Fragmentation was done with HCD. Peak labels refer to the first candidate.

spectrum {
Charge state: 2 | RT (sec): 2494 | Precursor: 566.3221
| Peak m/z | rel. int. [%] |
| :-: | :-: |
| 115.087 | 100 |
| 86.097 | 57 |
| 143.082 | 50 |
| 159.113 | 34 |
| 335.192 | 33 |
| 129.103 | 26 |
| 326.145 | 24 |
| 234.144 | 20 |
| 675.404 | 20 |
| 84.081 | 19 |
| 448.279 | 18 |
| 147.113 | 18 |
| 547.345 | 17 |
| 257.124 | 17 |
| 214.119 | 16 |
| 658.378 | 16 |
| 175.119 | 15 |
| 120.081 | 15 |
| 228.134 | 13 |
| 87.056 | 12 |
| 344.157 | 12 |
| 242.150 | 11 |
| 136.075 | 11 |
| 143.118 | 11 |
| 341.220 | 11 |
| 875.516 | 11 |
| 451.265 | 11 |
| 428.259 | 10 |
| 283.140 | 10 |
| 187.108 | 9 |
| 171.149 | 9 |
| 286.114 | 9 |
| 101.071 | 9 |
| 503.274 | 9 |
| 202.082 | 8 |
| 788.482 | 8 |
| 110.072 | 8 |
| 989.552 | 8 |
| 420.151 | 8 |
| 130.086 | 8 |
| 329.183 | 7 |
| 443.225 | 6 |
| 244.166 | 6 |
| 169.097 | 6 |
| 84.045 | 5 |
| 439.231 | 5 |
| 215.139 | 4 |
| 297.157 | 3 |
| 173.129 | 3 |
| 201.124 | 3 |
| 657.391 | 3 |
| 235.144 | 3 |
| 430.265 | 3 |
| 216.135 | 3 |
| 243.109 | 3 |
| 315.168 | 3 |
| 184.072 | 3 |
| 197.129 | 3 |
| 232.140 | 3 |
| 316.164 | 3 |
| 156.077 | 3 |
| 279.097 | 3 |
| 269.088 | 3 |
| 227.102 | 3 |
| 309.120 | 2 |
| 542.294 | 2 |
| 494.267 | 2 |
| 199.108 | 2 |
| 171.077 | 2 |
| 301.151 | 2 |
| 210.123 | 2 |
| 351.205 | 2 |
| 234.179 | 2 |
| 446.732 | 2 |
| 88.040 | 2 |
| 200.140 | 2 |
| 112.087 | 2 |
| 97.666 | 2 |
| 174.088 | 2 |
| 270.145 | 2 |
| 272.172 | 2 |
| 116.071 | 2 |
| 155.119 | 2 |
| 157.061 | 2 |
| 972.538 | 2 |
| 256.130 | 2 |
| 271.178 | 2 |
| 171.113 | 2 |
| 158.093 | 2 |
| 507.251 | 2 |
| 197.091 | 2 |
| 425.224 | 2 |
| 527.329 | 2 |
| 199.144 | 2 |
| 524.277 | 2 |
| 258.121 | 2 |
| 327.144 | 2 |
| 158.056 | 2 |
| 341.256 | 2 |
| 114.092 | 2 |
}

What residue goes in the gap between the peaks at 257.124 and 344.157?
Measured gap 87.033 versus residue mass 87.032: a match to serine (S).

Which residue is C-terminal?
Lysine [K].

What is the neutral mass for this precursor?
1130.630 Da. Working: subtract the proton mass 1.00728 from the m/z, then multiply by 2.

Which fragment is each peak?
84.045: imm. Q-NH3 | 84.081: imm. K-NH3 | 86.097: imm. L/I | 87.056: imm. N | 101.071: imm. Q | 115.087: a_1 | 129.103: y_1-H2O | 130.086: y_1-NH3 | 143.082: b_1 | 147.113: y_1 | 173.129: int(SI-CO) | 174.088: int(NS-CO) | 184.072: int(NS-H2O) | 197.129: int(LT-H2O) | 200.140: int(QV-CO) | 201.124: int(SI) | 202.082: int(NS) | 215.139: int(LT) | 216.135: y_2-H2O | 228.134: int(QV) | 234.144: y_2 | 242.150: int(IQ) | 257.124: b_2 | 297.157: int(NSI-H2O) | 315.168: int(NSI) | 316.164: a_3 | 326.145: b_3-H2O | 329.183: int(SIQ) | 335.192: y_3 | 341.220: int(IQV) | 344.157: b_3 | 430.265: y_4-H2O | 439.231: b_4-H2O | 443.225: int(NSIQ) | 448.279: y_4 | 547.345: y_5 | 657.391: y_6-H2O | 658.378: y_6-NH3 | 675.404: y_6 | 788.482: y_7 | 875.516: y_8 | 972.538: y_9-NH3 | 989.552: y_9

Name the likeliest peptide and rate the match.
[Carbamyl]-VNSIQVLTSK
Confidence in the match: near certain